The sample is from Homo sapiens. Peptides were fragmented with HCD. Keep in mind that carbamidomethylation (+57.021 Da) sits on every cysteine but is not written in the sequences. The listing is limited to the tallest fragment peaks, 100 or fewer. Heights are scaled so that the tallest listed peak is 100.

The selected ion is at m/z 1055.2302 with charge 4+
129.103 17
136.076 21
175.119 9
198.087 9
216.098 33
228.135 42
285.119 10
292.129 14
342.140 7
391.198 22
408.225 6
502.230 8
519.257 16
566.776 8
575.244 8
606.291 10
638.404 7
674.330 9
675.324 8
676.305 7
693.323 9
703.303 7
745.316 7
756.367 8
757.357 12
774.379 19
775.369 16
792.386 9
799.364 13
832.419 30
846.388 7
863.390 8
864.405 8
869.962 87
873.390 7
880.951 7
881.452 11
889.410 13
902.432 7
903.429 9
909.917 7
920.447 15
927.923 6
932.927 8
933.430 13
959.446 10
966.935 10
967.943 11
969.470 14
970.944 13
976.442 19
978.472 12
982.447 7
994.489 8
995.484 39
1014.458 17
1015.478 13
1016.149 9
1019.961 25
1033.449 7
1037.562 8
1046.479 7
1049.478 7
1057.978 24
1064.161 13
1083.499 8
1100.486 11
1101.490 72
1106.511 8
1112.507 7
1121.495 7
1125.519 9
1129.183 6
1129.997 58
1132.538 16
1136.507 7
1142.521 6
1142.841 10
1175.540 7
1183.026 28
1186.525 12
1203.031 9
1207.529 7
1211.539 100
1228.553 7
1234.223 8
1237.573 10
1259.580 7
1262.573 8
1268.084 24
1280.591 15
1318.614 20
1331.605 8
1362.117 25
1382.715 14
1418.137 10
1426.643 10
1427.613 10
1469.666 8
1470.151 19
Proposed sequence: LNYQSSVQGSSQSQSTLGYSSSSQQSSQYHPSHQAHRY at M+1, 65%; LNYQSSVQGSSQSQ(deam)STLGYSSSSQQSSQYHPSHQAHRY, 15%; LNYQSSVQGSSQ(deam)SQSTLGYSSSSQQSSQYHPSHQAHRY, 5%
Protein: Cyclin-dependent kinase 19 (CDK19, Q9BWU1); Residues: 465-502; Organism: Homo sapiens; Neutral mass: 4216.892 Da (M+1 peak)
Annotation (top candidate):
* 136.076 = Y immonium
* 198.087 = internal QS-H2O
* 216.098 = internal QS
* 228.135 = b2
* 292.129 = internal YQ
* 391.198 = b3
* 502.230 = b4-NH3
* 519.257 = b4
* 566.776 = y9 2+
* 606.291 = b5
* 674.330 = y5
* 676.305 = b6-NH3
* 693.323 = b6
* 774.379 = b7-H2O
* 775.369 = b7-NH3
* 792.386 = b7
* 799.364 = y13 2+
* 863.390 = y14 2+
* 902.432 = b8-H2O
* 903.429 = b8-NH3
* 920.447 = b8
* 970.944 = y16 2+
* 995.484 = y8
* 1014.458 = y17 2+
* 1057.978 = y18 2+
* 1101.490 = y19 2+
* 1132.538 = y9
* 1142.521 = y31 3+
* 1175.540 = y32 3+
* 1183.026 = y20 2+
* 1203.031 = y21-NH3 2+
* 1211.539 = y21 2+
* 1259.580 = y22-NH3 2+
* 1262.573 = b12-NH3
* 1268.084 = y22 2+
* 1318.614 = y23 2+
* 1362.117 = y24 2+
* 1469.666 = y26 2+